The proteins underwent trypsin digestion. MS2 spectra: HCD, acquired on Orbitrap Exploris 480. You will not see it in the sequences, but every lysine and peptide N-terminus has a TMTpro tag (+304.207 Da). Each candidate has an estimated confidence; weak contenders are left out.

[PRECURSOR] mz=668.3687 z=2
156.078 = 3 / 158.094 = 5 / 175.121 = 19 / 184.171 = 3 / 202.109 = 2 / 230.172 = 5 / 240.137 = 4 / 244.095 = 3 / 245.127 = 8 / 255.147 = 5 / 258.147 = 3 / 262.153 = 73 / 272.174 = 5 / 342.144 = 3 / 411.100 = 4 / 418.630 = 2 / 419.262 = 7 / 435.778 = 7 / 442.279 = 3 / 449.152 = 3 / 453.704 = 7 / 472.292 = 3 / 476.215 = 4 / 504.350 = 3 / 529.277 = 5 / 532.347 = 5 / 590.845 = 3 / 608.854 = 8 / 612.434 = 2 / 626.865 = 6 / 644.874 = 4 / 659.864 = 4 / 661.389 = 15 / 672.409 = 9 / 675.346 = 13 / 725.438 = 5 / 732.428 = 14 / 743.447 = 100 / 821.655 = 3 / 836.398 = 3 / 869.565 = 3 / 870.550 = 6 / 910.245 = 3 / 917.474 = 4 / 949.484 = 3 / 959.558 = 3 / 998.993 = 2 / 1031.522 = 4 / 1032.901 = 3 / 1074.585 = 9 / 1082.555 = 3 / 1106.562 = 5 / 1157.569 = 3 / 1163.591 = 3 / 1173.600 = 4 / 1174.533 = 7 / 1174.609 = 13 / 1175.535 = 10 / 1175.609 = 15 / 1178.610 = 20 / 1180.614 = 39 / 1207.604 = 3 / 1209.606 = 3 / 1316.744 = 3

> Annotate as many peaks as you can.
{"158.094": "y_1-NH3", "175.121": "y_1", "245.127": "y_2-NH3", "262.153": "y_2", "419.262": "b_1", "504.350": "a_2", "532.347": "b_2", "661.389": "b_3", "675.346": "y_6", "732.428": "b_4", "917.474": "y_8", "959.558": "b_6", "1074.585": "b_7"}

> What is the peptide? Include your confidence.
* NLEAVQDSR (prob. 99%)

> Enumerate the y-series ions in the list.
y1, y2, y6 and y8.

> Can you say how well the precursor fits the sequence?
Calculated m/z: 668.3630; error: +8.5 ppm.